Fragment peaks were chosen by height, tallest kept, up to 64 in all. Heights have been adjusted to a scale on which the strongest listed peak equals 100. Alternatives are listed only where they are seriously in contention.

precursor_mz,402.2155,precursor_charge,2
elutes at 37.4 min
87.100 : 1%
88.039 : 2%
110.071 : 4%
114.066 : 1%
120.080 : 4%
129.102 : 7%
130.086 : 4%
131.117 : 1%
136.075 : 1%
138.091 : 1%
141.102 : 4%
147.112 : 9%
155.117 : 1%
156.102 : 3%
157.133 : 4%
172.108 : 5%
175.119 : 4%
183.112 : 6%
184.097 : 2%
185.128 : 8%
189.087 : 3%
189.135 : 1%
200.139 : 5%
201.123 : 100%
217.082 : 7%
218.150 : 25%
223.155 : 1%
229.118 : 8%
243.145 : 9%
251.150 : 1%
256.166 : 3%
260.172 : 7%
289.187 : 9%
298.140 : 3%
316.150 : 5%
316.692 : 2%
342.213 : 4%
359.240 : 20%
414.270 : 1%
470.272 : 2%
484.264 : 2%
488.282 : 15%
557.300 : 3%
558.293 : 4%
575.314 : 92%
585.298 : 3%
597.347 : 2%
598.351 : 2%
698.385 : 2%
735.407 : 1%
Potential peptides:
- DLSEALR | good
Mods: none | Formula: C33H58N10O13 | Calculated mass: 802.4185 Da | Protein's organism: Homo sapiens | Precursor neutral mass: 802.416 Da | Order taken from the database: D1-L2, A5-L6
Peaks accounted for: 175.12: y1 | 359.24: y3 | 488.28: y4 | 575.31: y5 | 229.12: b2 | 316.15: b3 | 342.21: y3-NH3 | 470.27: y4-H2O | 557.30: y5-H2O | 558.29: y5-NH3 | 298.14: b3-H2O | 88.04: a1 | 201.12: a2 | 157.13: int. AL-CO | 185.13: int. AL | 189.09: int. SE-CO | 217.08: int. SE

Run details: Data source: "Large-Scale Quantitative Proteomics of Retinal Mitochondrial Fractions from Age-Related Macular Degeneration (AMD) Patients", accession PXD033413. Sample species: Homo sapiens. Recorded for this sample: material: retinal pigment epithelium, organelle-enriched fraction; clinical group: early AMD (Minnesota Grading System stage 2). For digestion, trypsin was used. Which instrument? Orbitrap Fusion Lumos.